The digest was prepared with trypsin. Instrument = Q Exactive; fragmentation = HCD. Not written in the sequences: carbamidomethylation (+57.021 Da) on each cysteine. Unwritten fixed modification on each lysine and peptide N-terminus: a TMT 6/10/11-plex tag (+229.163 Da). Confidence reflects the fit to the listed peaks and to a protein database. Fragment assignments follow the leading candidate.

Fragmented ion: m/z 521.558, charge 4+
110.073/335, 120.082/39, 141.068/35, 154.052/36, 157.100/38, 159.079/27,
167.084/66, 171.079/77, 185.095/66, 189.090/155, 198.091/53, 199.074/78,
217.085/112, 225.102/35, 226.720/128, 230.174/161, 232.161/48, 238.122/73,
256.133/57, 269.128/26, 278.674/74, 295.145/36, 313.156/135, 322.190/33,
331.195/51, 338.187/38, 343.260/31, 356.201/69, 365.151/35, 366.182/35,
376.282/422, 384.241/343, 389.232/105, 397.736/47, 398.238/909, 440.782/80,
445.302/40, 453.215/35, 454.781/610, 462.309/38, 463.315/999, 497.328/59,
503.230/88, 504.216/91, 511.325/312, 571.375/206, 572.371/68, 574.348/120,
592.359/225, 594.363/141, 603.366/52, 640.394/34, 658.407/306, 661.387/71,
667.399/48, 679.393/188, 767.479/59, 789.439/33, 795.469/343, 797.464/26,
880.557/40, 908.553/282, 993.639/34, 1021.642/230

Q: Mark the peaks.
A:
ion	m/z
y1 +K	376.282
y2 +S	463.315
y2++	232.161
y3 +E	592.359
y4 +S	679.393
b1 +L	343.260
b3 +LD	571.375
b4 +S	658.407
b5 +H	795.469
b5++	398.238
b6 +L	908.553
b6++	454.781
b7 +I	1021.642
b7++	511.325
b9++ +PS	603.366
b11++ +AG	667.399
y2-H2O	445.302
y3-H2O	574.348
y4-H2O	661.387
y4-H2O++	331.195
y6-H2O	789.439
b4-H2O	640.394
b5-H2O++	389.232
b9-H2O++	594.363
a5	767.479
a6	880.557
a7	993.639
internal SA-H2O	141.068
internal PS-CO	157.100
internal SA	159.079
internal PS-H2O	167.084
internal PS	185.095
internal SE-CO	189.090
internal SE-H2O	199.074
internal SE	217.085
internal SH	225.102
internal PSA-H2O	238.122
internal PSA	256.133
internal PSAG	313.156
internal SHL	338.187
internal LDSH	453.215
imm. H	110.073
intact tag	230.174
b3 isotope	572.371

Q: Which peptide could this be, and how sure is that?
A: LLDSHLIPSAGASESK
Reliability: 0.99
Also possible: none found

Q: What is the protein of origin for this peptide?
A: 14-3-3-like protein G-BOX factor 14 lambda (GRF6, P48349), residues 109 to 124 (shared; other genes: 1).

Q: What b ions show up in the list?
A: b1, b3, b4, b5, b6, b7, b9 and b11.

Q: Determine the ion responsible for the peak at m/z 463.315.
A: You are looking at y2 at m/z 463.315, which corresponds to the last 2 residues (SK), charge 1+.